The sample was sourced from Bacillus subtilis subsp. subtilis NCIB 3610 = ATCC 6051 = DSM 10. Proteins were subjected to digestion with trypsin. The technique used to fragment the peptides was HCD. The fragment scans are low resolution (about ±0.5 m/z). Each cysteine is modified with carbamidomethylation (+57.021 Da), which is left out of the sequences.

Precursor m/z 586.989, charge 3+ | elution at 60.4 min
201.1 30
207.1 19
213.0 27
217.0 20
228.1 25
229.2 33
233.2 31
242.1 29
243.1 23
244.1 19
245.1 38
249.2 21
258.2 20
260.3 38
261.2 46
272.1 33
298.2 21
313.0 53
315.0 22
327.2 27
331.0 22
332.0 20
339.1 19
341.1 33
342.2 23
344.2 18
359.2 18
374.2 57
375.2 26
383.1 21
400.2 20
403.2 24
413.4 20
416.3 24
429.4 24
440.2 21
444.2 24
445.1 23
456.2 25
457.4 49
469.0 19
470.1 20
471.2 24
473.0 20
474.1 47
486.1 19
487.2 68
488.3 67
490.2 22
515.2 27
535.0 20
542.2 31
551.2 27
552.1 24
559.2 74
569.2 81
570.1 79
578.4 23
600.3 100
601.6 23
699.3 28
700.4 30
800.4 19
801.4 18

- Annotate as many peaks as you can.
  260.3 is y2 +LK, 374.2 is y3 +N, 487.2 is y4 +L, 600.3 is y5 +I, 699.3 is y6 +V, 800.4 is y7 +T, 331.0 is b4, 444.2 is b5 +L, 515.2 is b6 +A, 242.1 is y2-H2O

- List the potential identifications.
  DGSALASLDETVILNLK, probability 99%

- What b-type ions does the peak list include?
  b4, b5 and b6.